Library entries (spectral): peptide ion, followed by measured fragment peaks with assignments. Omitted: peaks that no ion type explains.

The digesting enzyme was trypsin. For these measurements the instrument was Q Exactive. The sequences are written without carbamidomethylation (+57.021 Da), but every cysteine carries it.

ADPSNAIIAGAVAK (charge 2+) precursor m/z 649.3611
<129.103, 85> "y1-H2O"
<130.087, 24> "y1-NH3"
<147.113, 39> "y1"
<159.077, 13> "a2"
<201.124, 32> "y2-NH3"
<218.151, 52> "y2"
<228.135, 17> "internal GAV"
<242.150, 17> "internal IAG"
<281.125, 29> "internal PSN-H2O"
<299.136, 46> "internal PSN"
<299.172, 52> "internal NAI"
<313.188, 29> "internal IAGA"
<317.219, 29> "y3"
<370.172, 87> "internal PSNA"
<412.258, 26> "internal NAII"
<445.278, 48> "y5"
<483.258, 13> "internal PSNAI"
<516.315, 72> "y6"
<629.400, 100> "y7"
<742.481, 61> "y8"
<813.522, 27> "y9"
<927.564, 30> "y10"
<1014.600, 35> "y11"
Assignment confidence: 0.99